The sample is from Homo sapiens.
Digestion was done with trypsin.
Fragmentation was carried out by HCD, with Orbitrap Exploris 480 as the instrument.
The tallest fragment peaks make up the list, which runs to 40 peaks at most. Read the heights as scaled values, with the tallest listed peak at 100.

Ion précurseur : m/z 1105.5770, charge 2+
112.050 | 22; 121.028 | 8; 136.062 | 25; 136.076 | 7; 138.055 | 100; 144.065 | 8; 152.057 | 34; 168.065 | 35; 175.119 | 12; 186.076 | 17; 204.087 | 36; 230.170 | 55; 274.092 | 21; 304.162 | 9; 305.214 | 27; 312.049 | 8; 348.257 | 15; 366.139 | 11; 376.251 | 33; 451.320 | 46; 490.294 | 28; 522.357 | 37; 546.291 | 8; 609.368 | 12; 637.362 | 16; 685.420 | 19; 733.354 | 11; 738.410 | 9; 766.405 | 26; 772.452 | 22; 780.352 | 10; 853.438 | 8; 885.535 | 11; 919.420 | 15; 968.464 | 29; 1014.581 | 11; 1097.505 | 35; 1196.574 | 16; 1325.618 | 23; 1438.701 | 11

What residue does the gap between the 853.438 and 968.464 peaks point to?
A gap of 115.026 fits aspartate (D), residue mass 115.027.

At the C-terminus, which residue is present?
Lysine [K].

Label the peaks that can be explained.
[(451.32, "y1"), (522.36, "y2"), (685.42, "y3"), (772.45, "y4"), (885.54, "y5"), (1014.58, "y6"), (376.25, "b1"), (490.29, "b2"), (637.36, "b3"), (766.41, "b4"), (853.44, "b5"), (968.46, "b6"), (1097.51, "b7"), (1196.57, "b8"), (1325.62, "b9"), (1438.70, "b10"), (348.26, "a1"), (609.37, "a3"), (738.41, "a4"), (136.08, "imm. Y"), (305.21, "intact tag")]

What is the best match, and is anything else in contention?
[TMTpro]-ANFESDEVELSYAK[TMTpro] [99%]

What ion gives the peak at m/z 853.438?
m/z 853.438 corresponds to b5, i.e. the first 5 residues (ANFES), charge 1+.

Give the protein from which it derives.
Heterogeneous nuclear ribonucleoprotein U (HNRNPU, Q00839), residues 410 to 423.

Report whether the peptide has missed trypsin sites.
The peptide contains none.

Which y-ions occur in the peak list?
y1, y2, y3, y4, y5 and y6.